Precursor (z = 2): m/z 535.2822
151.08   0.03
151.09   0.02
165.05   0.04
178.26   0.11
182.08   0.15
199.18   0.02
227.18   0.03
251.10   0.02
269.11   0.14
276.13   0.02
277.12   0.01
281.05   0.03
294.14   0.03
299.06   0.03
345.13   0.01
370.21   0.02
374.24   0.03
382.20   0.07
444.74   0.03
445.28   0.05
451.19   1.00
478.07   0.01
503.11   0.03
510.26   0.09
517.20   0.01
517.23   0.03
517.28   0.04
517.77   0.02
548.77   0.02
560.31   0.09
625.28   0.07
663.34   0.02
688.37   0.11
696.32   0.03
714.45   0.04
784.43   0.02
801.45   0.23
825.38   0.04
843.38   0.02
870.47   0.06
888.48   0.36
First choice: LLFADQLSY
Confidence: 99%
Alternatives: none found
Modifications: none
Chemical formula: C51H76N10O15
Theoretical neutral mass: 1068.5492 Da
Matched intensity: 50%
Bonds covered: 7 of 8
Measured neutral mass: 1068.550 Da
Residues the ladder does not order: none
Peaks accounted for: 182.08 is y1+, 199.18 is a2+, 227.18 is b2+, 251.10 is y2-H2O+, 269.11 is y2+, 374.24 is b3+, 382.20 is y3+, 445.28 is b4+, 510.26 is y4+, 560.31 is b5+, 625.28 is y5+, 688.37 is b6+, 696.32 is y6+, 784.43 is b7-NH3+, 801.45 is b7+, 825.38 is y7-H2O+, 843.38 is y7+, 870.47 is b8-H2O+, 888.48 is b8+

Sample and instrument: In terms of species, the sample is from Homo sapiens. Recorded for this sample: material: brain tumor tissue; clinical group: medulloblastoma; extract: HLA class I immunoprecipitation (W6/32). The workflow contained no protease digestion step. The instrument in this experiment was Orbitrap Fusion Lumos; ions were fragmented by CID.